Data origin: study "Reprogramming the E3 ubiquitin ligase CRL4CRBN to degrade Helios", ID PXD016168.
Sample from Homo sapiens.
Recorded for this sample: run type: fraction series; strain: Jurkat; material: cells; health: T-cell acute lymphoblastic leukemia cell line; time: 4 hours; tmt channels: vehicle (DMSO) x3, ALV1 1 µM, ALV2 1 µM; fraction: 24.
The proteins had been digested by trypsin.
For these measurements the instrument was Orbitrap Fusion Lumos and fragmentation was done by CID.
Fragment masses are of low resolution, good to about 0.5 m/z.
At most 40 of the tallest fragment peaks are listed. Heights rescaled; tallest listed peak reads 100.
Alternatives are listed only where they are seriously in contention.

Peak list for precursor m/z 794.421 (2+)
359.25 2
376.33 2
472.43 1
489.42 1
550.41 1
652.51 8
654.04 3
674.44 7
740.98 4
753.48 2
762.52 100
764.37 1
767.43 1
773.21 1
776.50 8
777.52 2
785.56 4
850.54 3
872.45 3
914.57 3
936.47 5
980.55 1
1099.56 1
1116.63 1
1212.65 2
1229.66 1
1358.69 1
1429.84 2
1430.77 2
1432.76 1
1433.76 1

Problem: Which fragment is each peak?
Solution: y1 at 376.33; y2 at 489.42; y3 at 652.51; y5 at 914.57; b4 at 674.44; b6 at 936.47; prec-H2O^2 at 785.56

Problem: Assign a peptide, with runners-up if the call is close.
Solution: (tmt)-ELSDM(ox)DYLK(tmt) (confidence 99%)